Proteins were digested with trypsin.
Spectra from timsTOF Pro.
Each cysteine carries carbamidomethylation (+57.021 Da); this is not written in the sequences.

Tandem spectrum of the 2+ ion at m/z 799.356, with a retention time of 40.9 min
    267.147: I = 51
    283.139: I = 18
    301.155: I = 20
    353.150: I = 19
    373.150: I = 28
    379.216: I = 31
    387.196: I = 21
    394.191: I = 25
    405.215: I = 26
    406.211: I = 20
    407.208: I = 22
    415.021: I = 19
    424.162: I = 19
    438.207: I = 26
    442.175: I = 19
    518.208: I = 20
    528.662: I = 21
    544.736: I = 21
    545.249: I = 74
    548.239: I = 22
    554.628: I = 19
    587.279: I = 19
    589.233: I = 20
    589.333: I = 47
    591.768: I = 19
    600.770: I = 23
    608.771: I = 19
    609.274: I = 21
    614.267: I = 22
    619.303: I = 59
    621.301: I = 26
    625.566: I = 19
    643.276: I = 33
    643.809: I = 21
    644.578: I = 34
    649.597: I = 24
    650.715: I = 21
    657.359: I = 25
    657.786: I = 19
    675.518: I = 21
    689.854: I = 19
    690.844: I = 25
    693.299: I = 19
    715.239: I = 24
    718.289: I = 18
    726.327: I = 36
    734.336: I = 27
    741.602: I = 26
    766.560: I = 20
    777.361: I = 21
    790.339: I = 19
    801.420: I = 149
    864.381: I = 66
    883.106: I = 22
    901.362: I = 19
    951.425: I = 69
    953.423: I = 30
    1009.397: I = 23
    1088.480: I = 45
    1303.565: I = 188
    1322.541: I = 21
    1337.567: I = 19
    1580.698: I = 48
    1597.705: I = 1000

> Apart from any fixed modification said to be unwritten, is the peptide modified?
None to report.

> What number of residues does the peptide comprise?
Peptide length = 14 residues.

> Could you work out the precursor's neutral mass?
Result 1596.697 Da; calc: (m/z − 1.00728) × 2.

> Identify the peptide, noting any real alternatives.
FFSQHSCDLASGNK (firm)

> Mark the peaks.
267.15,a2
301.16,y3-NH3
387.20,y4-H2O
405.22,y4
544.74,y10 2+
589.33,y6
608.77,y11 2+
609.27,y11 2+ isotope
643.28,y12-H2O 2+
734.34,b6
790.34,p-H2O 2+
864.38,y8
951.43,y9
1009.40,b8
1088.48,y10
1303.57,y12
1337.57,b12
1597.71,p

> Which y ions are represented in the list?
y4, y6, y8, y9, y10, y11 and y12.

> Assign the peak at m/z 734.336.
Ion b6 is the peak at m/z 734.336: the first 6 residues (FFSQHS), charge 1+.